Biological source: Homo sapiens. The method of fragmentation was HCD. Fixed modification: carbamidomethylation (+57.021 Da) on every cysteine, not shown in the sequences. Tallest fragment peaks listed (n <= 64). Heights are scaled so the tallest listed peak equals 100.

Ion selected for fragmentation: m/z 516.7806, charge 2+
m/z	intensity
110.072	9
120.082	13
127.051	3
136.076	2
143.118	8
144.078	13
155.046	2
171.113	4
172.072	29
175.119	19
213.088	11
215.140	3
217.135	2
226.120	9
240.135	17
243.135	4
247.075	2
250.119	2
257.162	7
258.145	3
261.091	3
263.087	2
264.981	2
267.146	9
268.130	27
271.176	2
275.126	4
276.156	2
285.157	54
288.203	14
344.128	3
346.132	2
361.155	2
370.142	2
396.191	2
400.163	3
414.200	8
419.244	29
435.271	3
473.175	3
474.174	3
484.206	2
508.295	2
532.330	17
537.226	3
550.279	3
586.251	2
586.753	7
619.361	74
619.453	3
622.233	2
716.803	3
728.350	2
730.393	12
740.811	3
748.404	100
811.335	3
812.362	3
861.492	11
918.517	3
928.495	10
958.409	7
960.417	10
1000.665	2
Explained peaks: y1 at 175.119; y2 at 288.203; y3 at 419.244; y4 at 532.330; y5 at 619.361; y6 at 748.404; y7 at 861.492; y8 at 918.517; b2 at 172.072; b3 at 285.157; b4 at 414.200; y2-NH3 at 271.176; y6-H2O at 730.393; b2-NH3 at 155.046; b3-H2O at 267.146; b3-NH3 at 268.130; b4-H2O at 396.191; b5-NH3 at 484.206; a2 at 144.078; a3 at 257.162; int(GL-CO) at 143.118; int(GL) at 171.113; int(LE-CO) at 215.140; int(LE) at 243.135
Proposed sequence: NGLESLMLR
Estimated confidence: confident
Also possible: none close
Mods: none | Formula: C43H77N13O14S | Theoretical neutral mass: 1031.5434 Da | Protein: Carboxypeptidase D (CPD, O75976) | Precursor neutral mass: 1031.547 Da